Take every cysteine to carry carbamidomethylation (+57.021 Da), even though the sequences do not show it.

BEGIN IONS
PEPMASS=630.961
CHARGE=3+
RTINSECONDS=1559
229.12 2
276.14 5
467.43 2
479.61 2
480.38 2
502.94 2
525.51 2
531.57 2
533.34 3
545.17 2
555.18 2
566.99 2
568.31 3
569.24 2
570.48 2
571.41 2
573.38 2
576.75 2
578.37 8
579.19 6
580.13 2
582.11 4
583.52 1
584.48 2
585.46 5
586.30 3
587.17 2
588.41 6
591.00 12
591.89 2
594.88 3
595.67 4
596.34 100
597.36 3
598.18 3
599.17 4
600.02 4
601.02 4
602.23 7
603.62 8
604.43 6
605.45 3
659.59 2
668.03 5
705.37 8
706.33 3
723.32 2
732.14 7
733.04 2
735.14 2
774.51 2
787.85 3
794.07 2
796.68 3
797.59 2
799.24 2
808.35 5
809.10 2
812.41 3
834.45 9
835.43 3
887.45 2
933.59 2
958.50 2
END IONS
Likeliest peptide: [+27.9949]-EAAEKESNAVEGDKETR - probable, 85%
Modified residues: formylation on the N-terminus
Calculated mass: 1889.8603 Da
Species: Mus musculus
Stretches of unproven order: E1-E6, S7-N8, G12-D13, K14-E15, T16-R17
Peak identities:
276.14,y2
467.43,y8++
533.34,y4
603.62,y11++
705.37,y6
706.33,y6 isotope
808.35,b15++
834.45,y7
835.43,y7 isotope
887.45,b8

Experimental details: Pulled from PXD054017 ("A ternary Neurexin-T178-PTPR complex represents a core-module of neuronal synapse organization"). The study's record names Mus musculus and Rattus norvegicus. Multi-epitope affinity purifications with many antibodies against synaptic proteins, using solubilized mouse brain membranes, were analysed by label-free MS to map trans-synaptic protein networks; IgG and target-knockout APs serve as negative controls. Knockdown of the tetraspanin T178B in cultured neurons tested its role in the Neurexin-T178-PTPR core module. Sample conditions: material: brain membrane fraction; treatment: affinity purification with anti-CAC1E; method: Orbitrap Elite, CID top10. The peptides come from proteins digested with trypsin. Fragmentation was done with CID. Fragment tolerance: 0.5 m/z.